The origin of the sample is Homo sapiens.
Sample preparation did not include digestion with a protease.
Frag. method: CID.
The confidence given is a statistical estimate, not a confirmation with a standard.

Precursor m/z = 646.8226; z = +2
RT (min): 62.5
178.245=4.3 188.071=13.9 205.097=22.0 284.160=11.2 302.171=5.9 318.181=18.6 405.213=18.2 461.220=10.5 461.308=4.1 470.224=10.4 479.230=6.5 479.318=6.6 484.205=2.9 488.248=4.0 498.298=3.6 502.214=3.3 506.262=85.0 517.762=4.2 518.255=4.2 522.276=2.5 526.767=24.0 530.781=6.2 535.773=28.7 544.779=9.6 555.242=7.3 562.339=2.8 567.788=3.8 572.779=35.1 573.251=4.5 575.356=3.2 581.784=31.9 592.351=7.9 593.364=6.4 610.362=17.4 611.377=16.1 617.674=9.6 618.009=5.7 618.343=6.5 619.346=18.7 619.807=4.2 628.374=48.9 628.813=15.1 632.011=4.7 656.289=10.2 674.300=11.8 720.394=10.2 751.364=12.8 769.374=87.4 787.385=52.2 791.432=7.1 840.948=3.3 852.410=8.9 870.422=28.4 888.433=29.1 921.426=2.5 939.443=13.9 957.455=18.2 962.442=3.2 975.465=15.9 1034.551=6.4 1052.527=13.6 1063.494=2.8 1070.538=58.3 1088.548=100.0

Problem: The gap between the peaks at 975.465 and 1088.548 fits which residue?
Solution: The interval measures 113.083 and matches leucine or isoleucine (L/I), residue mass 113.084.

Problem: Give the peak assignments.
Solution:
y1: 205.097
y2: 318.181
y3: 405.213
y4: 506.262
y5: 619.346
y6: 720.394
y7: 791.432
y9: 1034.551
b4: 502.214
b5: 573.251
b6: 674.300
b7: 787.385
b8: 888.433
b9: 975.465
b10: 1088.548
b10++: 544.779
y4-H2O: 488.248
b4-H2O: 484.205
b5-H2O: 555.242
b6-H2O: 656.289
b7-H2O: 769.374
b8-H2O: 870.422
b9-H2O: 957.455
b9-H2O++: 479.230
b10-H2O: 1070.538
b10-H2O++: 535.773
ITS-H2O internal: 284.160
ITS internal: 302.171

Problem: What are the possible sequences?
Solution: EEDKATITSLW
ID confidence: 0.99

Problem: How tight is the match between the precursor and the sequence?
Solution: Since the calculated m/z is 646.8221, the error works out to +0.8 ppm.

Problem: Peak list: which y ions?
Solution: y1, y2, y3, y4, y5, y6, y7 and y9.